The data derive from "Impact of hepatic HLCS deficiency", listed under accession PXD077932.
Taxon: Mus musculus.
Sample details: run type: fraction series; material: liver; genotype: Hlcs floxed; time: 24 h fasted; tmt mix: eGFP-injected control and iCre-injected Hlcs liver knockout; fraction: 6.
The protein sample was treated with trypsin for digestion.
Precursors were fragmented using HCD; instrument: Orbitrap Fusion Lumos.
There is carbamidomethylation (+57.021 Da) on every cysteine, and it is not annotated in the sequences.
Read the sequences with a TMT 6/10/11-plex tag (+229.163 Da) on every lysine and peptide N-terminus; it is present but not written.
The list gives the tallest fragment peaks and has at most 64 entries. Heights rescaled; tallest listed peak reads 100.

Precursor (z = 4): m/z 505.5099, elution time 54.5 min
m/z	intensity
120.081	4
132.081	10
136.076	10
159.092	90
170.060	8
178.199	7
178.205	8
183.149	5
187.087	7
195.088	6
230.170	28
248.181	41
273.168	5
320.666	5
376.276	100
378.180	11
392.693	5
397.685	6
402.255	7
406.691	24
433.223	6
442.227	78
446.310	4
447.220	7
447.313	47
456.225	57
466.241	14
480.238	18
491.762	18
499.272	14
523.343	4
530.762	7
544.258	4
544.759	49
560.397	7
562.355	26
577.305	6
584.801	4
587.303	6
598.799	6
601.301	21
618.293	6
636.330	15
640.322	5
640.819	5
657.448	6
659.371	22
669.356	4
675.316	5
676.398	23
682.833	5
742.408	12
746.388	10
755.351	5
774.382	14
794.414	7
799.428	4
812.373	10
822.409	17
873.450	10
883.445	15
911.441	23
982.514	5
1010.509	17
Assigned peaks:
mz,ion
376.28,y1 +K
562.36,y2 +W
676.40,y3 +N
640.32,b4
320.67,b4(2+)
755.35,b5 +D
378.18,b5(2+)
812.37,b6 +G
406.69,b6(2+)
911.44,b7 +V
456.23,b7(2+)
1010.51,b8 +V
598.80,b9(2+) +W
273.17,y2-NH3(2+)
659.37,y3-NH3
397.69,b6-H2O(2+)
447.22,b7-H2O(2+)
883.45,a7
982.51,a8
159.09,immonium W
230.17,intact tag
Shortlist:
1. HGTDDGVVWM[Oxidation]NWK, 99%
Modifications: oxidation on M10; Chemical formula: C85[13C]8H137N21[15N]2O25S; Theoretical neutral mass: 2018.0086 Da; Explained intensity: 47%; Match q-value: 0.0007; Protein match: Fibrinogen beta chain (Fgb, Q8K0E8); Location: 449-461; Precursor neutral mass: 2018.010 Da; Order taken from the database: H1-D4